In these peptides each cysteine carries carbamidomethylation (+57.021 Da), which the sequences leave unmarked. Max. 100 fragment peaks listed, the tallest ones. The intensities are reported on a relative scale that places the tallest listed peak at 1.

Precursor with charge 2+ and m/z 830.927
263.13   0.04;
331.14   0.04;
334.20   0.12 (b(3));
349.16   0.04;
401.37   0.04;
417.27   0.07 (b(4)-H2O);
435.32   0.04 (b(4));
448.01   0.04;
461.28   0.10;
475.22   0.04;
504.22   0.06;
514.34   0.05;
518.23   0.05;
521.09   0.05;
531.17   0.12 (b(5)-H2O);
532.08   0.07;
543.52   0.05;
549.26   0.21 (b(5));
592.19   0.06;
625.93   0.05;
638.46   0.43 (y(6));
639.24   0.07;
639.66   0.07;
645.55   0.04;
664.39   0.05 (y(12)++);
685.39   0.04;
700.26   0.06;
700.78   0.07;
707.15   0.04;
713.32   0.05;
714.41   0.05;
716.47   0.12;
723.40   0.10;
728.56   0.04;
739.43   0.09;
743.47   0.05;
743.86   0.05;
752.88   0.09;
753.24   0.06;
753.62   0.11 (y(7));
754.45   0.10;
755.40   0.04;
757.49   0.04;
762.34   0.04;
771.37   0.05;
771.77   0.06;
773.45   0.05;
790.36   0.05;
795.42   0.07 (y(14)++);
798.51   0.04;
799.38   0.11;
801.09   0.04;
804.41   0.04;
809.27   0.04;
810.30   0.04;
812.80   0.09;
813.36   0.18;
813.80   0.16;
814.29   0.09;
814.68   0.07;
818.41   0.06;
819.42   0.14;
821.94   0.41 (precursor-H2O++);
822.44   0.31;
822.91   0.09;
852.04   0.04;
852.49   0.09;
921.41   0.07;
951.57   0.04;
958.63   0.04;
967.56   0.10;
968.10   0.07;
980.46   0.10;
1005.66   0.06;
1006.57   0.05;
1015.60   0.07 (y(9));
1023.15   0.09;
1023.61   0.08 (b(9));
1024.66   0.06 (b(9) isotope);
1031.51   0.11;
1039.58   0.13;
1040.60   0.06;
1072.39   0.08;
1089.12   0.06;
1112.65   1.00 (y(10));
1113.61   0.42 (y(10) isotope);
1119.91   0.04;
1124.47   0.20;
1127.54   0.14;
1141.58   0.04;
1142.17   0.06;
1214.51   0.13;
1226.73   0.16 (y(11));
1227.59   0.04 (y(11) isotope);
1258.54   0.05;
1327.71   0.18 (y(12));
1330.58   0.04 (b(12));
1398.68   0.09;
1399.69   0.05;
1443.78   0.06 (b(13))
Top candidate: AYVTNPDFDPPLIAK
Probability correct: 0.99
Elemental formula: C78H117N17O23
Calculated mass: 1659.8508 Da
Cleavages seen: 9 of 14
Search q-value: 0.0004
Protein match: Uncharacterized protein (AB1Y20_003683, A0AB34J5F6)
Species: Prymnesium parvum

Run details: The sample was sourced from Prymnesium parvum. Experimental condition: strain: 12B1; material: lyophilized cell pellet; extract: tryptic peptides (urea/SDS lysate). Enzyme used for proteolysis: trypsin. The peptide ions were fragmented by CID; the mass spectrometer was Orbitrap Fusion. Expect fragment mass errors of up to 0.5 m/z.